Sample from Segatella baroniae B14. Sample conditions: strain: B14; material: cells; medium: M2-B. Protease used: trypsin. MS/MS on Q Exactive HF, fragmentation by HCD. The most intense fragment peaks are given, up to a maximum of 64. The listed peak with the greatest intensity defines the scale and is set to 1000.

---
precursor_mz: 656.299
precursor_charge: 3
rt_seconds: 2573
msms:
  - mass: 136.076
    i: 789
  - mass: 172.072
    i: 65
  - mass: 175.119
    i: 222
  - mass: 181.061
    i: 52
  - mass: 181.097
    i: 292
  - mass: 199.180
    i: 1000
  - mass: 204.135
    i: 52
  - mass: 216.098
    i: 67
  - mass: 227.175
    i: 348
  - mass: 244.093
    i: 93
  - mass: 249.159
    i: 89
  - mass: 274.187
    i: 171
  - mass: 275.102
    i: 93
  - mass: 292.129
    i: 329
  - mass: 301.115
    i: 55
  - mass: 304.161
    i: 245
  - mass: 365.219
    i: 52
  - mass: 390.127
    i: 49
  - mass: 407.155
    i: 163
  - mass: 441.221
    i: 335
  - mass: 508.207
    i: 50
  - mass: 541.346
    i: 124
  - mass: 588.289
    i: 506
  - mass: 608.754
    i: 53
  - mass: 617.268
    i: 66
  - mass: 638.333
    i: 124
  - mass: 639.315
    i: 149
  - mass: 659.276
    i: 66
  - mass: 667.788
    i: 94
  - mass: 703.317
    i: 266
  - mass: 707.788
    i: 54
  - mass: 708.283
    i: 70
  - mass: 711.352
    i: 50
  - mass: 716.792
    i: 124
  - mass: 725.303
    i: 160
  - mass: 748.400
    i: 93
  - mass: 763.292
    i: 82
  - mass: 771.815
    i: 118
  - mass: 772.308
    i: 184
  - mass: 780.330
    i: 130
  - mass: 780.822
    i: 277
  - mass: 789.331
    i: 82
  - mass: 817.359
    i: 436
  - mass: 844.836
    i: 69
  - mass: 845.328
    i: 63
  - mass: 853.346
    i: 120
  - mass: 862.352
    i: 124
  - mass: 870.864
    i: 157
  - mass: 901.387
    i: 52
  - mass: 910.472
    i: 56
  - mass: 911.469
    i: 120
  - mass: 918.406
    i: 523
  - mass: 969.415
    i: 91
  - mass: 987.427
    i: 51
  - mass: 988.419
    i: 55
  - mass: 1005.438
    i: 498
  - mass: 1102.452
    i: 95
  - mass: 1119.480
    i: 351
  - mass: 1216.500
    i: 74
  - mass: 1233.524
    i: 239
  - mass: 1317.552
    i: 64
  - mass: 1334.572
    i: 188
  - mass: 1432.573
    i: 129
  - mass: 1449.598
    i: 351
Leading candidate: IIYQDTNNSTNDFHER
Estimated confidence: firm, 99%
Theoretical neutral mass: 1965.8817 Da | Observed mass: 1965.875 Da | Specificity: one end was not made by the enzyme | Order not shown by the fragments: none
Matched peaks: 199.180 [a2], 136.076 [imm. Y], 918.406 [y7], 588.289 [y4], 1005.438 [y8], 817.359 [y6], 1119.480 [y9], 1449.598 [y12], 227.175 [b2], 441.221 [y3], 292.129 [internal YQ], 780.822 [y13-NH3²⁺], 703.317 [y5], 304.161 [y2], 1233.524 [y10], 175.119 [y1], 1334.572 [y11], 407.155 [internal YQD], 725.303 [y12²⁺], 870.864 [y14²⁺], 780.330 [y13-H2O²⁺], 1432.573 [y12-NH3], 716.792 [y12-NH3²⁺], 862.352 [y14-NH3²⁺], 1102.452 [y9-NH3], 667.788 [y11²⁺], 244.093 [internal QD], 789.331 [y13²⁺], 1216.500 [y10-NH3], 216.098 [internal TN], 617.268 [y10²⁺], 659.276 [y11-NH3²⁺], 1317.552 [y11-NH3], 988.419 [y8-NH3], 608.754 [y10-NH3²⁺], 901.387 [y7-NH3], 987.427 [y8-H2O], 508.207 [internal YQDT]